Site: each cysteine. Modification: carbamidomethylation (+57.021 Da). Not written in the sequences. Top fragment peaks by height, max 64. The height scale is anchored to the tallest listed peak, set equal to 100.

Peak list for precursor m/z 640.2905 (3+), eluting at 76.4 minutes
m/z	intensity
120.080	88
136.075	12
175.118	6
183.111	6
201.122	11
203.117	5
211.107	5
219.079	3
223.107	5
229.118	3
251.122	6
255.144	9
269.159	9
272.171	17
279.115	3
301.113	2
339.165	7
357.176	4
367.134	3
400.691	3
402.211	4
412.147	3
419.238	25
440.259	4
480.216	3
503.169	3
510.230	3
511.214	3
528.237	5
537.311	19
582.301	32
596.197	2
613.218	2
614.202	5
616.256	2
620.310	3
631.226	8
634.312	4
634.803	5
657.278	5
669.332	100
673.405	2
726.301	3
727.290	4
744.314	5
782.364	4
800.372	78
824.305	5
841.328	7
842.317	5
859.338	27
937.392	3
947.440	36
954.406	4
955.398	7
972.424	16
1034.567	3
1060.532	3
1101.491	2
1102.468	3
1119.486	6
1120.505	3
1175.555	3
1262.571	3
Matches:
1. EVQGNESDLFMSYFPR 99%
Modifications: none | Formula: C85H123N21O28S | Calculated monoisotopic mass: 1917.8567 Da | Backbone bonds with an ion: 13 of 15 | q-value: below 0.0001 | Protein's organism: Homo sapiens | Precursor neutral mass: 1917.850 Da | Residues whose order the peaks leave open: E1-V2, G4-N5
Assignments: 120.080 [imm(F)], 136.075 [imm(Y)], 175.118 [y(1)+], 201.122 [a(2)+], 211.107 [b(2)-H2O+], 219.079 [internal MS], 229.118 [b(2)+], 251.122 [internal FM-CO], 255.144 [y(2)-NH3+], 272.171 [y(2)+], 279.115 [internal FM], 301.113 [internal GNE], 339.165 [b(3)-H2O+], 357.176 [b(3)+], 400.691 [y(6)++], 402.211 [y(3)-NH3+], 419.238 [y(3)+], 510.230 [b(5)-H2O+], 511.214 [b(5)-NH3+], 528.237 [b(5)+], 582.301 [y(4)+], 657.278 [b(6)+], 669.332 [y(5)+], 726.301 [b(7)-H2O+], 727.290 [b(7)-NH3+], 744.314 [b(7)+], 782.364 [y(6)-H2O+], 800.372 [y(6)+], 841.328 [b(8)-H2O+], 842.317 [b(8)-NH3+], 859.338 [b(8)+], 947.440 [y(7)+], 954.406 [b(9)-H2O+], 955.398 [b(9)-NH3+], 972.424 [b(9)+], 1060.532 [y(8)+], 1101.491 [b(10)-H2O+], 1102.468 [b(10)-NH3+], 1119.486 [b(10)+], 1175.555 [y(9)+], 1262.571 [y(10)+]

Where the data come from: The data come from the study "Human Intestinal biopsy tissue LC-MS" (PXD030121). Sampled organism(s): Homo sapiens. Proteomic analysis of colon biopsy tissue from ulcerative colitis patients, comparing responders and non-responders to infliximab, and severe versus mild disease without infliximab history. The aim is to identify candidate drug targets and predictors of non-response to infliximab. Protein digestion was performed with trypsin. Peptides were fragmented with HCD and the spectra were recorded on Orbitrap Exploris 480.